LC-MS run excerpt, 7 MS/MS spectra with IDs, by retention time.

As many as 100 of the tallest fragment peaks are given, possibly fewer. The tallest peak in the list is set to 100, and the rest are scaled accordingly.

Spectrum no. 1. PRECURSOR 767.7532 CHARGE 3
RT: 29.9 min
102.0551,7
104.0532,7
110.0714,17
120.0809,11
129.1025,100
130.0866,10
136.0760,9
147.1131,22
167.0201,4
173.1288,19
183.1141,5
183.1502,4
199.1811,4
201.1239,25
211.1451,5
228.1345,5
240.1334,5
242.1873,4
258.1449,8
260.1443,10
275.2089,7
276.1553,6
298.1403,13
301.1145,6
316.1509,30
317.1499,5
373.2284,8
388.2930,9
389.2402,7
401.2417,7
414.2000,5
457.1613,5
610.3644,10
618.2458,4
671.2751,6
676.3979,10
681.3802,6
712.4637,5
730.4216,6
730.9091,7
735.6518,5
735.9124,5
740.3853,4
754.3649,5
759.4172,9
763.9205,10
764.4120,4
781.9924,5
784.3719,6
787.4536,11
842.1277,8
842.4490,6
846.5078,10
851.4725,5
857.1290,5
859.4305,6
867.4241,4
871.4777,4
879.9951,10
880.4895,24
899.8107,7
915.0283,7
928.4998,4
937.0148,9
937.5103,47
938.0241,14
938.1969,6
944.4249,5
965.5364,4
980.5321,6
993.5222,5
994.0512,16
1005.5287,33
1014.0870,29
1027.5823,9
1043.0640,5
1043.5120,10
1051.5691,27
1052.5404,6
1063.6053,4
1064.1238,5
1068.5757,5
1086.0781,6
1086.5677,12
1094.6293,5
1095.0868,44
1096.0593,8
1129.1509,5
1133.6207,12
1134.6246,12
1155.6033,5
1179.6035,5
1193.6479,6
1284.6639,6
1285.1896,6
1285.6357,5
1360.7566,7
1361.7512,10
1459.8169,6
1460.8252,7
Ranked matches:
1. ISDLNGEIVNIKPEFEDLKK	99%
Calculated monoisotopic mass: 2300.2264 Da | Backbone bonds with an ion: 12 of 19 | Organism: Methanococcus maripaludis | Precursor neutral mass: 2300.238 Da | Residues the ladder does not order: I1-S2, E7-I8, N10-I11, P13-D17
Fragment assignments: 147.1131 (y1), 275.2089 (y2), 388.2930 (y3), 1005.5287 (y8), 1133.6207 (y9), 1360.7566 (y11), 1459.8169 (y12), 730.4216 (y12++), 851.4725 (y14++), 879.9951 (y15++), 937.0148 (y16++), 201.1239 (b2), 316.1509 (b3), 129.1025 (y1-H2O), 130.0866 (y1-NH3), 871.4777 (y15-NH3++), 928.4998 (y16-NH3++), 1086.0781 (y19-NH3++), 183.1141 (b2-H2O), 298.1403 (b3-H2O), 173.1288 (a2), 301.1145 (internal NGE), 414.2000 (internal LNGE), 618.2458 (internal PEFED), 102.0551 (imm. E), 120.0809 (imm. F), 1134.6246 (y9 isotope), 1361.7512 (y11 isotope), 1460.8252 (y12 isotope)

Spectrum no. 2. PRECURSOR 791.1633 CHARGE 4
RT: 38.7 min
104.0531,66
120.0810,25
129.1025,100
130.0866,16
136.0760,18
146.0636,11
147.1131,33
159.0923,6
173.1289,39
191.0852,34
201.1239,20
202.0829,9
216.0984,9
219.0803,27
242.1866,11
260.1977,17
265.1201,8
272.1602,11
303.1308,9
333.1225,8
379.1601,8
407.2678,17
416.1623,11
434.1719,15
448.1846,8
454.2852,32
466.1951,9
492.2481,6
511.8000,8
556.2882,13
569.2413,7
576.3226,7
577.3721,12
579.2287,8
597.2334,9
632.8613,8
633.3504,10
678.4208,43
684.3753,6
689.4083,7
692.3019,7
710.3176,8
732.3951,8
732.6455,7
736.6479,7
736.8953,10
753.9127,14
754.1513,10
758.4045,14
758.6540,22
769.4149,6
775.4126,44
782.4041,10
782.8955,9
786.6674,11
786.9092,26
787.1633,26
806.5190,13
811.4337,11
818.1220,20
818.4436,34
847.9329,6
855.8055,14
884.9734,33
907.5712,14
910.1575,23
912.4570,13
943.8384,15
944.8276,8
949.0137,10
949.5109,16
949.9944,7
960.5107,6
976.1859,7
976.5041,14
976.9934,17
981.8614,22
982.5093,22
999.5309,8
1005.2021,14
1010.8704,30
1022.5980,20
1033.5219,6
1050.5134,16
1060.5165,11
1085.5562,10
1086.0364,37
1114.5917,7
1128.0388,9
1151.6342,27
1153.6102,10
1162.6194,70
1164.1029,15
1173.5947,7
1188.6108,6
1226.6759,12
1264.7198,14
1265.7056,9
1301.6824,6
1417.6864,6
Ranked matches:
1. MSNTYIKPGSWKFDELLEDTKTGIFLK	99%
Calculated monoisotopic mass: 3160.6155 Da | Backbone bonds with an ion: 22 of 26 | Organism: Methanococcus maripaludis | Precursor neutral mass: 3160.624 Da | Residues the ladder does not order: P8-W11, G23-I24
Fragment assignments: 147.1131 (y1), 260.1977 (y2), 407.2678 (y3), 577.3721 (y5), 678.4208 (y6), 806.5190 (y7), 907.5712 (y8), 454.2852 (y8++), 1022.5980 (y9), 511.8000 (y9++), 1151.6342 (y10), 576.3226 (y10++), 1264.7198 (y11), 632.8613 (y11++), 689.4083 (y12++), 753.9127 (y13++), 811.4337 (y14++), 884.9734 (y15++), 949.0137 (y16++), 1162.6194 (y20++), 775.4126 (y20+++), 1226.6759 (y21++), 818.1220 (y21+++), 855.8055 (y22+++), 910.1575 (y23+++), 943.8384 (y24+++), 981.8614 (y25+++), 736.6479 (y25++++), 1010.8704 (y26+++), 758.4045 (y26++++), 219.0803 (b2), 333.1225 (b3), 434.1719 (b4), 597.2334 (b5), 710.3176 (b6), 1128.0388 (b19++), 129.1025 (y1-H2O), 130.0866 (y1-NH3), 242.1866 (y2-H2O), 1153.6102 (y20-H2O++), 416.1623 (b4-H2O), 579.2287 (b5-H2O), 692.3019 (b6-H2O), 191.0852 (a2), 569.2413 (a5), 786.6674 (precursor-H2O++++), 786.9092 (precursor-NH3++++), 202.0829 (internal SN), 216.0984 (internal NT), 265.1201 (internal TY), 272.1602 (internal TGI), 303.1308 (internal SNT), 379.1601 (internal NTY), 466.1951 (internal SNTY), 492.2481 (internal NTYI), 556.2882 (internal PGSWK), 104.0531 (imm. M), 120.0810 (imm. F), 136.0760 (imm. Y), 159.0923 (imm. W), 736.8953 (y25++++ isotope), 758.6540 (y26++++ isotope), 787.1633 (precursor-NH3++++ isotope), 949.5109 (y16++ isotope)

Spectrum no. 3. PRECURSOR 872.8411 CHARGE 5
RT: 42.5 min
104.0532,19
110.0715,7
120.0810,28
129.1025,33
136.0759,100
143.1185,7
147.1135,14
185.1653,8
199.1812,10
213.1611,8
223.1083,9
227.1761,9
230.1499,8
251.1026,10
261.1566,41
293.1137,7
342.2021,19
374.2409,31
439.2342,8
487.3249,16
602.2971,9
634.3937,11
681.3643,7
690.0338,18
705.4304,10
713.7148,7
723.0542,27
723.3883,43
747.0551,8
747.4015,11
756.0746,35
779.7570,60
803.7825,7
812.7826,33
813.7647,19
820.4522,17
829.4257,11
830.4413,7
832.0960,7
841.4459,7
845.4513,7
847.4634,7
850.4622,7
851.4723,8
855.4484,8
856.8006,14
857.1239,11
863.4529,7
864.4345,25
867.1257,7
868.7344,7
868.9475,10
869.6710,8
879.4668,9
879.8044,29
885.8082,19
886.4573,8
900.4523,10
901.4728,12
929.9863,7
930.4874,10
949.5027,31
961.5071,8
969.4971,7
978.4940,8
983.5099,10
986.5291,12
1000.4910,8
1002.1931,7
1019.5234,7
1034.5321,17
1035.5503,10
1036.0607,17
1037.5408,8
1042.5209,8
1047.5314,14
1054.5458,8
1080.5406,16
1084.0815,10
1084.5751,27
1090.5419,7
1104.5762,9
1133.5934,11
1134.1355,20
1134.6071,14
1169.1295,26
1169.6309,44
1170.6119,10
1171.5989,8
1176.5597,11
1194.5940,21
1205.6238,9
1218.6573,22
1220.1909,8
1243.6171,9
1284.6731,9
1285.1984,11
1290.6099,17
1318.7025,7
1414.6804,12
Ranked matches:
1. TKHQEILGFDKRPAGQNFVVAVMSYEGYNMEDAFIINK	90%
Calculated monoisotopic mass: 4359.1456 Da | Backbone bonds with an ion: 17 of 37 | Organism: Methanococcus maripaludis | Precursor neutral mass: 4359.169 Da | Residues the ladder does not order: T1-K2, H3-F18, M23-E26, G27-Y28
Fragment assignments: 147.1135 (y1), 261.1566 (y2), 374.2409 (y3), 487.3249 (y4), 634.3937 (y5), 705.4304 (y6), 820.4522 (y7), 949.5027 (y8), 1080.5406 (y9), 1194.5940 (y10), 1414.6804 (y12), 230.1499 (b2), 1034.5321 (b18++), 690.0338 (b18+++), 1084.0815 (b19++), 723.0542 (b19+++), 756.0746 (b20+++), 1169.1295 (b21++), 779.7570 (b21+++), 1218.6573 (b22++), 812.7826 (b22+++), 129.1025 (y1-H2O), 1176.5597 (y10-H2O), 1037.5408 (b9-NH3), 1318.7025 (b24-H2O++), 199.1812 (internal IL-CO), 223.1083 (internal SY-CO), 227.1761 (internal IL), 251.1026 (internal SY), 293.1137 (internal YE), 104.0532 (imm. M), 110.0715 (imm. H), 120.0810 (imm. F), 136.0759 (imm. Y), 723.3883 (b19+++ isotope), 1169.6309 (b21++ isotope)

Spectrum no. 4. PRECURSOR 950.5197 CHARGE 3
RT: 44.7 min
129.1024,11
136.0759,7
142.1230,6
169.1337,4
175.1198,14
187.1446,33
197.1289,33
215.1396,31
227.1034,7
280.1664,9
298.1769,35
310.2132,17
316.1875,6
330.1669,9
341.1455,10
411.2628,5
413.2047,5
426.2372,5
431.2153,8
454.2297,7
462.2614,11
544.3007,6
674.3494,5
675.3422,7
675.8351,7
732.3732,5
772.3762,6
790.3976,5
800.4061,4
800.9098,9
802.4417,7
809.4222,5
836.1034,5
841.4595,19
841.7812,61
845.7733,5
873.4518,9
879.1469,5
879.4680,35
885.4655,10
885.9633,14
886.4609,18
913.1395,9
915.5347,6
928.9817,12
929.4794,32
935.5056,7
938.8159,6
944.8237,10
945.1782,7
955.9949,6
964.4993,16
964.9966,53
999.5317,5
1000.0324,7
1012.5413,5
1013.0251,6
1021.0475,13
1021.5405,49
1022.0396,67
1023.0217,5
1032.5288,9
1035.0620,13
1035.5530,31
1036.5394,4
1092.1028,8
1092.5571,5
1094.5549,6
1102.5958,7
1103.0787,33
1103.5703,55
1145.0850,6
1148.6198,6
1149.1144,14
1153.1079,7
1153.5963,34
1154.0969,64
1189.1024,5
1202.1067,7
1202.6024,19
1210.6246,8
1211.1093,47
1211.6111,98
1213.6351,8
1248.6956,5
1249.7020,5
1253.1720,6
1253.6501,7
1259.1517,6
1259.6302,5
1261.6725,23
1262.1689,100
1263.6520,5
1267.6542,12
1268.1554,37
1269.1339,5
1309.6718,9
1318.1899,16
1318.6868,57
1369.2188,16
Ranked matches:
1. ITLPENIAETVEKYGYIIKEQGNVK	90%
Calculated monoisotopic mass: 2848.5222 Da | Backbone bonds with an ion: 10 of 24 | Organism: Methanococcus maripaludis | Precursor neutral mass: 2848.537 Da | Residues the ladder does not order: I1-T2, P4-E5, N6-I7, E9-Y14, G15-I17, Q21-K25
Fragment assignments: 674.3494 (y6), 802.4417 (y7), 915.5347 (y8), 1248.6956 (y11), 999.5317 (y17++), 1035.0620 (y18++), 1148.6198 (y20++), 1261.6725 (y22++), 1318.1899 (y23++), 215.1396 (b2), 1153.1079 (b20++), 129.1024 (y1-H2O), 1253.1720 (y22-NH3++), 1309.6718 (y23-NH3++), 197.1289 (b2-H2O), 310.2132 (b3-H2O), 964.4993 (b9-NH3), 187.1446 (a2), 944.8237 (precursor-NH3+++), 136.0759 (imm. Y), 1000.0324 (y17++ isotope), 1149.1144 (y20++ isotope), 1249.7020 (y11 isotope)

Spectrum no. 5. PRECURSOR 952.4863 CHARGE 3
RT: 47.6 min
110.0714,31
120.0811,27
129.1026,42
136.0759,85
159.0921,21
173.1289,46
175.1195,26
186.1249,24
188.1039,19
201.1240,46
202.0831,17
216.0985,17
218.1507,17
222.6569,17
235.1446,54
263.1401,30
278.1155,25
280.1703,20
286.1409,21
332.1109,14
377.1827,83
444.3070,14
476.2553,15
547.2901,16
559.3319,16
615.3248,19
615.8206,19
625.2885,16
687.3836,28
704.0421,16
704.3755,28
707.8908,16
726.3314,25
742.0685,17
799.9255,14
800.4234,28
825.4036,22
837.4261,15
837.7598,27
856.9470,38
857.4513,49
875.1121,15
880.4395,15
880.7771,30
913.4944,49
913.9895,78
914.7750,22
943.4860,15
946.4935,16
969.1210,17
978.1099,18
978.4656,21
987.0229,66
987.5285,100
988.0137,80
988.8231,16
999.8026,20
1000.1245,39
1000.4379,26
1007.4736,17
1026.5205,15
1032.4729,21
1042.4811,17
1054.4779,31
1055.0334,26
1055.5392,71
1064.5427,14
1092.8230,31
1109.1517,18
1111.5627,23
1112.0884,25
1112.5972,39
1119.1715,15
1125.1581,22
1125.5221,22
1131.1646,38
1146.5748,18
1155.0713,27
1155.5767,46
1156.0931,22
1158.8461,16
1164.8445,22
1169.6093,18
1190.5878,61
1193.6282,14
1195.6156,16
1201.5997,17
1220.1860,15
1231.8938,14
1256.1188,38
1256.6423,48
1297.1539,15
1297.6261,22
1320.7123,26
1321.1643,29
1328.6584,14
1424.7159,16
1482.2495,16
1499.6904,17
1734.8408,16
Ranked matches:
1. VYNVASIFQVYFNDKEIVTYEDAK	90%
Calculated monoisotopic mass: 2854.4065 Da | Backbone bonds with an ion: 13 of 23 | Organism: Methanococcus maripaludis | Precursor neutral mass: 2854.437 Da | Residues the ladder does not order: V1-Y2, F8-V10, Y11-F12, N13-D14, K15-I17, Y20-D22, A23-K24
Fragment assignments: 218.1507 (y2), 625.2885 (y5), 726.3314 (y6), 825.4036 (y7), 1195.6156 (y10), 1424.7159 (y12), 1734.8408 (y14), 1055.0334 (y17++), 1111.5627 (y18++), 1155.0713 (y19++), 1190.5878 (y20++), 1297.1539 (y22++), 263.1401 (b2), 377.1827 (b3), 476.2553 (b4), 547.2901 (b5), 129.1026 (y1-H2O), 201.1240 (y2-NH3), 1146.5748 (y19-NH3++), 235.1446 (a2), 946.4935 (precursor-H2O+++), 120.0811 (imm. F), 136.0759 (imm. Y), 1155.5767 (y19++ isotope)

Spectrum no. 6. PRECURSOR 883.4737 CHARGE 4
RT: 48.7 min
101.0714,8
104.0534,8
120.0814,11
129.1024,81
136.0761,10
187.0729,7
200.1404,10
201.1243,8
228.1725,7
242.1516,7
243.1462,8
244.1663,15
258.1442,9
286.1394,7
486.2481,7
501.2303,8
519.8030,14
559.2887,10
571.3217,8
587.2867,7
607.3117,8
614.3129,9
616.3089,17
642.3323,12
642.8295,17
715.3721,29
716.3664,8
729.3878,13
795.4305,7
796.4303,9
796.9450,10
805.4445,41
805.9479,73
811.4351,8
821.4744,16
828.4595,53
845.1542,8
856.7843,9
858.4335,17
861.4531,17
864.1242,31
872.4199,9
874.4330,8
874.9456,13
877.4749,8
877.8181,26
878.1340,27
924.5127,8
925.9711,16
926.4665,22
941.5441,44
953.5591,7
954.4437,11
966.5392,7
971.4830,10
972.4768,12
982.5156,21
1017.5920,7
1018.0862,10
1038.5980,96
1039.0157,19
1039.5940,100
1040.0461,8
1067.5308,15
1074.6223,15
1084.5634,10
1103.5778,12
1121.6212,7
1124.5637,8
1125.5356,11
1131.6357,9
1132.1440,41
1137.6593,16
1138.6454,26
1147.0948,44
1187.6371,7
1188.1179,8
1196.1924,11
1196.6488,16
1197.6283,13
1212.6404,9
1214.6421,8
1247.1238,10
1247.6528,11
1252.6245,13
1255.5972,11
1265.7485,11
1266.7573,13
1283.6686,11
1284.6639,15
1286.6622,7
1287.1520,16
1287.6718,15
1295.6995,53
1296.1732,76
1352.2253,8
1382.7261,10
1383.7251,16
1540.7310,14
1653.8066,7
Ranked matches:
1. NKTNISGILPTVSEILENVQKNGDNALKEYTK	90%
Calculated monoisotopic mass: 3529.8628 Da | Backbone bonds with an ion: 13 of 31 | Organism: Methanococcus maripaludis | Precursor neutral mass: 3529.866 Da | Residues the ladder does not order: N1-K2, T3-I5, S6-G7, T11-V12, E14-I15, N18-K21, N22-D24, N25-K32
Fragment assignments: 966.5392 (y8), 1252.6245 (y11), 861.4531 (y15++), 925.9711 (y16++), 982.5156 (y17++), 1103.5778 (y19++), 1147.0948 (y20++), 1295.6995 (y23++), 864.1242 (y23+++), 1352.2253 (y24++), 243.1462 (b2), 571.3217 (b5), 715.3721 (b7), 828.4595 (b8), 941.5441 (b9), 1038.5980 (b10), 519.8030 (b10++), 129.1024 (y1-H2O), 795.4305 (y14-H2O++), 1187.6371 (y21-H2O++), 1188.1179 (y21-NH3++), 1286.6622 (y23-H2O++), 1287.1520 (y23-NH3++), 811.4351 (b8-NH3), 924.5127 (b9-NH3), 1121.6212 (b11-H2O), 1131.6357 (b21-NH3++), 258.1442 (internal ISG), 101.0714 (imm. Q), 136.0761 (imm. Y), 926.4665 (y16++ isotope), 1039.5940 (b10 isotope)

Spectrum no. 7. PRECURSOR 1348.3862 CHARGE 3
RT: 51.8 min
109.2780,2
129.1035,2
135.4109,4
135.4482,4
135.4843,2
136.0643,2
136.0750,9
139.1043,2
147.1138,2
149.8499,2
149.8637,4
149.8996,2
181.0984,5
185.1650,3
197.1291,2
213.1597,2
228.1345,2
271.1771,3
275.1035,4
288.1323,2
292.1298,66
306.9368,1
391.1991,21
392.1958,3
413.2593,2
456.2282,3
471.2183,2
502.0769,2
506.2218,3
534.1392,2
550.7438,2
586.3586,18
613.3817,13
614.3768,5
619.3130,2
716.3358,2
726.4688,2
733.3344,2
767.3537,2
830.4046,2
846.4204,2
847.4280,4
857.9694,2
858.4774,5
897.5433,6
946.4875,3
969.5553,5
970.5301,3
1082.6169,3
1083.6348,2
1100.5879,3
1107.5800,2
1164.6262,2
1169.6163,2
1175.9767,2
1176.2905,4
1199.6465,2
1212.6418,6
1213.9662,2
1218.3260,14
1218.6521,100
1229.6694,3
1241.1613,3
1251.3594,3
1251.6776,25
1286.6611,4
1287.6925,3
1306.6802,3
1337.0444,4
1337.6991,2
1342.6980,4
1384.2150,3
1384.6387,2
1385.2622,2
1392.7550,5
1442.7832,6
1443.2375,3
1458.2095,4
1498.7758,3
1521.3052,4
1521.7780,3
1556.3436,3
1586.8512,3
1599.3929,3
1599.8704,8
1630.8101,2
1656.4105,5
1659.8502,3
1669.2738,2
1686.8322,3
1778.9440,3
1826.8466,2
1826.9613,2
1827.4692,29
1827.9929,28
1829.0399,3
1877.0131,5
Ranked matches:
1. YQVPGGMLSNLVSQLKEQGALDKFEEVLNEIPNVRK	90%
Calculated monoisotopic mass: 4042.1198 Da | Backbone bonds with an ion: 14 of 35 | Organism: Methanococcus maripaludis | Precursor neutral mass: 4042.137 Da | Residues the ladder does not order: Y1-Q2, P4-M7, S9-V12, S13-K16, E17-L21, F24-V27, N29-E30, P32-R35
Fragment assignments: 147.1138 (y1), 613.3817 (y5), 726.4688 (y6), 969.5553 (y8), 1082.6169 (y9), 1586.8512 (y13), 857.9694 (y14++), 1164.6262 (y20++), 1392.7550 (y24++), 1599.3929 (y28++), 1826.9613 (y33++), 1218.3260 (y33+++), 292.1298 (b2), 391.1991 (b3), 733.3344 (b7), 846.4204 (b8), 858.4774 (b16++), 1107.5800 (b21++), 129.1035 (y1-H2O), 1384.2150 (y24-NH3++), 275.1035 (b2-NH3), 471.2183 (b4-NH3), 1342.6980 (precursor-NH3+++), 456.2282 (internal PGGML), 136.0750 (imm. Y)
Probable second peptide in the scan: NIYDIVEVGM[+15.9949]MEFNEPTIPQTIK, 2+, precursor 1349.16. Ions: 228.1345 (b2), 586.3586 (y5), 619.3130 (b5), 847.4280 (b7), 897.5433 (y8), 946.4875 (b8), 1287.6925 (y11)

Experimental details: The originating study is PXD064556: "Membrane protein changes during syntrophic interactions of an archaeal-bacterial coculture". Species listed for the study: Nitratidesulfovibrio vulgaris str. Hildenborough and Methanococcus maripaludis S2. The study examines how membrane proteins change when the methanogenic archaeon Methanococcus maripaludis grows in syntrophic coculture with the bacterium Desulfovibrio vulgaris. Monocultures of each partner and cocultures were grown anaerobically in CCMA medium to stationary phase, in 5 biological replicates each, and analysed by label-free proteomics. Sample details: treatment: monoculture; material: whole cells; medium: CCMA medium, anaerobic, 37 °C; time: stationary phase. Proteins were subjected to digestion with trypsin. Acquisition: HCD on Orbitrap Exploris 480.